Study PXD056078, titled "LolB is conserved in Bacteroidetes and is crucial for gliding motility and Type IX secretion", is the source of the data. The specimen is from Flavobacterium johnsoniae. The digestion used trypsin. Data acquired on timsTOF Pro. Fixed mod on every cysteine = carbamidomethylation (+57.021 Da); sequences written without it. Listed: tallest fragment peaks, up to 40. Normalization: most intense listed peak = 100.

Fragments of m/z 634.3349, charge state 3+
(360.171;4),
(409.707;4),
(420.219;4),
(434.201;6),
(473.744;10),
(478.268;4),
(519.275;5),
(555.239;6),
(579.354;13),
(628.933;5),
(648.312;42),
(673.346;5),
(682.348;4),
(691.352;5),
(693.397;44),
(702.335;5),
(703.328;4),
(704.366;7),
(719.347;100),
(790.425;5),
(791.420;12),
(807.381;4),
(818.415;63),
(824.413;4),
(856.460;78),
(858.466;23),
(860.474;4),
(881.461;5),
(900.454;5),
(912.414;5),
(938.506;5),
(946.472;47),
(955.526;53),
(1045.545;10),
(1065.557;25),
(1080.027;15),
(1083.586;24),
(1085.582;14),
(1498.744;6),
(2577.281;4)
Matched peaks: b6 719.35 | y7 856.46 | b7 818.42 | y8 955.53 | b8 946.47 | y6 693.40 | b5 648.31 | y9 1083.59 | y5 579.35 | b8++ 473.74 | b9 1045.55 | VYNG internal 434.20 | a7 790.43 | a6 691.35 | b4 519.28 | y8-NH3 938.51 | y7-NH3++ 420.22 | b6++ 360.17 | y8++ 478.27 | b7++ 409.71
Interpretation: TRFNEAVQVYNGYVLK
Reliability: almost certain
Calculated monoisotopic mass: 1899.9843 Da; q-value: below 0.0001; From protein: LemA protein (SAMN05444388_113102, A0A1M6S338); Protein positions: 149-164; Taxon: Flavobacterium johnsoniae; Measured neutral mass: 1899.983 Da; Residues whose order the peaks leave open: T1-N4, G12-K16